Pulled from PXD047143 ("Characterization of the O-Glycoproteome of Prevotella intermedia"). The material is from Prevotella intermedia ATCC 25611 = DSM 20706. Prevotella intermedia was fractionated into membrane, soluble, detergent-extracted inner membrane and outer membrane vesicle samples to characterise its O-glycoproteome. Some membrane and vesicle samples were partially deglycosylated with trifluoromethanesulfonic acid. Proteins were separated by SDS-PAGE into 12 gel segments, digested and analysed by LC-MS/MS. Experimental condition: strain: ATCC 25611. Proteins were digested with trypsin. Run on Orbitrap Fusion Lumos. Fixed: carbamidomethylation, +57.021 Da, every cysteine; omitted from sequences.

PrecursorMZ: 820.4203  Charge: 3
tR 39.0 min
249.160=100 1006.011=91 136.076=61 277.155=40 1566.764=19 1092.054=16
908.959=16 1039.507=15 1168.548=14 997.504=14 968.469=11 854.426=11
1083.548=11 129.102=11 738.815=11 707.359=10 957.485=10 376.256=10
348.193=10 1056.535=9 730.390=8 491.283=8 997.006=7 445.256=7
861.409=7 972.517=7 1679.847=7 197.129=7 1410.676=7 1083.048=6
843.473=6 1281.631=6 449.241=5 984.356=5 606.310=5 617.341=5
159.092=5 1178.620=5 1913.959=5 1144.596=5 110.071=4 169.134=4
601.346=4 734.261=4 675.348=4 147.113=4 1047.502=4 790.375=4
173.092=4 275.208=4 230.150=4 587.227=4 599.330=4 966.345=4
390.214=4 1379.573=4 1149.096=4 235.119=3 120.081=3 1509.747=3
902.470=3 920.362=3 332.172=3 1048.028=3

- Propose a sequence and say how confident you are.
  YIATPPHIGVEIEANFTDDTKK
Confidence in the match: 99%

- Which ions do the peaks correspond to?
  Imm-H	110.071
Imm-F	120.081
y1-H2O+	129.102
Imm-Y	136.076
y1+	147.113
AT internal	173.092
TK internal	230.150
PH internal	235.119
a2+	249.160
y2+	275.208
b2+	277.155
PPH internal	332.172
b3+	348.193
y3+	376.256
PPHI internal	445.256
b4+	449.241
y4+	491.283
PPHIGV internal	601.346
y5+	606.310
y6+	707.359
y7+	854.426
y16++	908.959
y17++	957.485
y8+	968.469
y18-H2O++	997.006
y18-NH3++	997.504
y18++	1006.011
y9+	1039.507
y19-NH3++	1048.028
y19++	1056.535
y20-H2O++	1083.048
y20-NH3++	1083.548
y20++	1092.054
y10+	1168.548
b11+	1178.620
y11+	1281.631
y12+	1410.676
y13+	1509.747
y14+	1566.764
y15+	1679.847
y17+	1913.959

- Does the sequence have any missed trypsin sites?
  1, located after K21.